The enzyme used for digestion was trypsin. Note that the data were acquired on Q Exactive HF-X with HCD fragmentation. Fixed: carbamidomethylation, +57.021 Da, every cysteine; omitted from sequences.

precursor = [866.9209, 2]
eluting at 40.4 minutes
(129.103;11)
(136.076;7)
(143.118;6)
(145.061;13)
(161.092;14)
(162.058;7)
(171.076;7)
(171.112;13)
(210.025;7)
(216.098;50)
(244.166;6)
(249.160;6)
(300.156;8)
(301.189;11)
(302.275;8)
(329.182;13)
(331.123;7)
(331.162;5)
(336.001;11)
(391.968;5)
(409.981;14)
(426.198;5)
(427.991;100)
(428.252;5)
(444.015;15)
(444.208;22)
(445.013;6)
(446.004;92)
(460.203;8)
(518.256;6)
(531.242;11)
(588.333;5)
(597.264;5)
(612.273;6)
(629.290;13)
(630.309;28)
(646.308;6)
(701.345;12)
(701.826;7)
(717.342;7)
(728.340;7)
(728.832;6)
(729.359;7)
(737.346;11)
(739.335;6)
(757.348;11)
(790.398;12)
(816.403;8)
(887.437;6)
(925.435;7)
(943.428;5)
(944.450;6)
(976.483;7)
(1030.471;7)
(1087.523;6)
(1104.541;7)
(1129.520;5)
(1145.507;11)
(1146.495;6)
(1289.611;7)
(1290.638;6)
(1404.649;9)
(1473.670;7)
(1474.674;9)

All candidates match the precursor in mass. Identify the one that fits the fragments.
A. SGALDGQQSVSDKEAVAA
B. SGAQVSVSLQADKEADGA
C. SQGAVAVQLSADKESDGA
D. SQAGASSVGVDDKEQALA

SGALDGQQSVSDKEAVAA, choice A. How many b and y ions does each candidate match? 17 for A, 3 for B, 2 for C and 1 for D.

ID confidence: 0.99
Assignments: 216.098 (b3), 444.208 (b5), 161.092 (y2), 145.061 (b2), 329.182 (b4), 629.290 (b7), 790.398 (y8), 757.348 (b8), 737.346 (b15++), 1145.507 (b12), 301.189 (a4), 1474.674 (b15 13C), 1404.649 (y14), 300.156 (int ALD), 460.203 (int SDKE), 728.340 (b15-H2O++), 701.826 (b14++), 976.483 (y10), 925.435 (b10-H2O), 1473.670 (b15), 1104.541 (y11), 1030.471 (b11), 728.832 (b15-NH3++), 1087.523 (y11-NH3), 739.335 (b8-H2O), 588.333 (y6), 426.198 (b5-H2O), 428.252 (int KEAV), 331.162 (int SDK)